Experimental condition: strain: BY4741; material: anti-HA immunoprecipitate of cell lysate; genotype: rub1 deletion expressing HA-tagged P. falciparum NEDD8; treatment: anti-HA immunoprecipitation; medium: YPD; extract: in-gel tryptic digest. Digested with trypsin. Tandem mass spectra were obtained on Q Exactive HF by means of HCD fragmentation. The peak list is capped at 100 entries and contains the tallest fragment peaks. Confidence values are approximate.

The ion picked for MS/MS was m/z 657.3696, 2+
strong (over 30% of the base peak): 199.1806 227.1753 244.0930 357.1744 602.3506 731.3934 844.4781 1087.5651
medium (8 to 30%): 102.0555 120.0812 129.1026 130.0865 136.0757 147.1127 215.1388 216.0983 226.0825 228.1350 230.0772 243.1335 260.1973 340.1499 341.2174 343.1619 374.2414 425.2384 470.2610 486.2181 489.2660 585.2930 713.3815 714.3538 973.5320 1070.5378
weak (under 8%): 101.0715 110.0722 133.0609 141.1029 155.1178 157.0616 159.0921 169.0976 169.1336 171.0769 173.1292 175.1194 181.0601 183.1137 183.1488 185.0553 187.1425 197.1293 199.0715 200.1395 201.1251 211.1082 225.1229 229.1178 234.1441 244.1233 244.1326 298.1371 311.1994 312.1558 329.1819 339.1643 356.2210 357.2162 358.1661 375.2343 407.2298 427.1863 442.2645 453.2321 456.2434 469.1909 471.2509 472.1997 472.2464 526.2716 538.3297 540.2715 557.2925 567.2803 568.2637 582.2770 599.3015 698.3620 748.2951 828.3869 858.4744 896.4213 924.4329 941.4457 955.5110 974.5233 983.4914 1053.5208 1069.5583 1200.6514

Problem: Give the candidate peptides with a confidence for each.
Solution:
#1 ILNEIELDNLK: 99%

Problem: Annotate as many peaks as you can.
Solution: 102.0555 is imm E, 129.1026 is y1-18, 130.0865 is y1-17, 147.1127 is y1, 199.1806 is a2, 200.1395 is internal LN-28, 201.1251 is internal LD-28, 215.1388 is internal EI-28, 216.0983 is internal NE-28, 225.1229 is internal EI-18, 226.0825 is internal NE-18, 227.1753 is b2, 228.1350 is internal LN, 229.1178 is internal LD, 230.0772 is internal DN, 243.1335 is internal EI, 244.0930 is internal NE, 260.1973 is y2, 339.1643 is internal LNE-18, 341.2174 is b3, 343.1619 is internal LDN, 356.2210 is internal IEL, 357.1744 is internal LNE, 357.2162 is y3-17, 374.2414 is y3, 442.2645 is a4, 453.2321 is b4-17, 456.2434 is internal LDNL, 470.2610 is b4, 471.2509 is y4-18, 486.2181 is internal NEIE, 489.2660 is y4, 602.3506 is y5, 713.3815 is y6-18, 731.3934 is y6, 844.4781 is y7, 955.5110 is y8-18, 1069.5583 is y9-18, 1070.5378 is y9-17, 1087.5651 is y9, 1200.6514 is y10

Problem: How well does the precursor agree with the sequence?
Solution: m/z calculated: 657.3692. Resulting error: +0.6 ppm.

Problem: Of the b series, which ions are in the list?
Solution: b2, b3 and b4.

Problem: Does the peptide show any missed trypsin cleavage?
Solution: None present.

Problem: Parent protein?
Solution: SCF E3 ubiquitin ligase complex F-box protein GRR1 (GRR1, P24814), residues 180 to 190.